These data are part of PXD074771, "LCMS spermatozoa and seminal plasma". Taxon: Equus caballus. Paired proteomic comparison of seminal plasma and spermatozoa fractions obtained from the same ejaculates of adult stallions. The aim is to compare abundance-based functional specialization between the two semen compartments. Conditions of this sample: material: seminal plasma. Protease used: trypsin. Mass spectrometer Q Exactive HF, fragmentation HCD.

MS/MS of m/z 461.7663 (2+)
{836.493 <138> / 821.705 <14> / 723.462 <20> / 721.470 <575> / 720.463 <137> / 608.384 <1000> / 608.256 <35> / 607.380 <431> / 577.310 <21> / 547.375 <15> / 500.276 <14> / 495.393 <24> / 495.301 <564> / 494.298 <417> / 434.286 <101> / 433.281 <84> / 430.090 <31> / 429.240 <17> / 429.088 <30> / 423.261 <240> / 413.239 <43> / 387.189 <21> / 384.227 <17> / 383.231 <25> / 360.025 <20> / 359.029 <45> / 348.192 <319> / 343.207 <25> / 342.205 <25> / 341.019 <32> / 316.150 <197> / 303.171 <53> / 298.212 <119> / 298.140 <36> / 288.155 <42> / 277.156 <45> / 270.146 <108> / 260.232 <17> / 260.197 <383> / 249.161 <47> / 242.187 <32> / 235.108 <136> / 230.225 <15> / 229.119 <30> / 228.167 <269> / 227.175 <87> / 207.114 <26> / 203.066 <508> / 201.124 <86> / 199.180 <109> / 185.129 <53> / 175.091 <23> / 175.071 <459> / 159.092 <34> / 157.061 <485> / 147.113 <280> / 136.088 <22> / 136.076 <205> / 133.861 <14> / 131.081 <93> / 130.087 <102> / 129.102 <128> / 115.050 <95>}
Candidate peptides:
* SDILAYLK (very high, 99%)
Modifications: none; Chemical formula: C43H71N9O13; Theoretical neutral mass: 921.5171 Da; Precursor error: +1.0 ppm; Neutral mass: 921.518 Da; Order taken from the database: S1-D2
Ion assignments:
- b2, 203.07
- a2, 175.07
- y5, 607.38
- y4, 494.30
- y2, 260.20
- int LAY, 348.19
- y1, 147.11
- y3, 423.26
- immonium Y, 136.08
- b3, 316.15
- y6, 720.46
- y1-H2O, 129.10
- int ILA, 298.21
- y1-NH3, 130.09
- int DILA, 413.24
- a3, 288.16
- b3-H2O, 298.14
- y2-H2O, 242.19
- int DIL, 342.21
- b4, 429.24
- b5, 500.28